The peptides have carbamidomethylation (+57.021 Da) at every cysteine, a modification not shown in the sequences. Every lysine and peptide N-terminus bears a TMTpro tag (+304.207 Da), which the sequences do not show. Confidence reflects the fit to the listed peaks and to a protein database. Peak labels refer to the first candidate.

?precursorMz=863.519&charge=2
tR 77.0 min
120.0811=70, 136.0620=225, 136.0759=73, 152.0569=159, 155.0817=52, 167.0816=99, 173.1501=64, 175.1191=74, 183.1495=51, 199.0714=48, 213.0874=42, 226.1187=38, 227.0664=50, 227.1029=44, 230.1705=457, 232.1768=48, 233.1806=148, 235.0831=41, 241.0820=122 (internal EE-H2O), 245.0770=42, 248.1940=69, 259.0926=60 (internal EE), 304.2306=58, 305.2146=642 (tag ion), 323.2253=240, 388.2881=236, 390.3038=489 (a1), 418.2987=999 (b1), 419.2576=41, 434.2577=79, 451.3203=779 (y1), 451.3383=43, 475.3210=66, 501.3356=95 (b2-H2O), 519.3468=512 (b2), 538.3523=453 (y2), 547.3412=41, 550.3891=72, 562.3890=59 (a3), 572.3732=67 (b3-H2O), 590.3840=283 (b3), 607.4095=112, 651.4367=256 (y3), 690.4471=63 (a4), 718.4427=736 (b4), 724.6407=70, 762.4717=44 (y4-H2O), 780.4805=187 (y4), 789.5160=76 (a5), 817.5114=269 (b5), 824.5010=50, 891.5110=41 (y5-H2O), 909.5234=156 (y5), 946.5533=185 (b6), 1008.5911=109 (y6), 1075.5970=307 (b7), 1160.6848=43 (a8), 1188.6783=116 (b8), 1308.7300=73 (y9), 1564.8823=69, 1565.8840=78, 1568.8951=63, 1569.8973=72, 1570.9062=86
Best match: LTAQVEELSK
How sure: 99%
Other candidates: none in contention
Mods: only the fixed ones | Molecular formula: C64[13C]14H134N14[15N]4O24 | Organism: Mus musculus

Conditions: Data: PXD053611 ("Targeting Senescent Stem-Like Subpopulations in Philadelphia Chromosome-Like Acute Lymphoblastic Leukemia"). The sample originates from Mus musculus. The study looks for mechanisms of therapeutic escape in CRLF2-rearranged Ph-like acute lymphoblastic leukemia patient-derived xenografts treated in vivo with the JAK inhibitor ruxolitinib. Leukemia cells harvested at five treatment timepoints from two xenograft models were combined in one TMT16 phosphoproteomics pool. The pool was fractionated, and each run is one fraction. Sample conditions: run type: fraction series; material: leukemia cells from xenograft; health: CRLF2-rearranged Ph-like B-cell acute lymphoblastic leukemia; treatment: ruxolitinib in vivo; extract: TiO2 phosphopeptide enrichment; mixed channels: ruxolitinib 0, 3, 7, 28, 56 days in two xenograft models; fraction: 7. The proteins had been digested by trypsin. Which instrument and fragmentation? Q Exactive HF and HCD.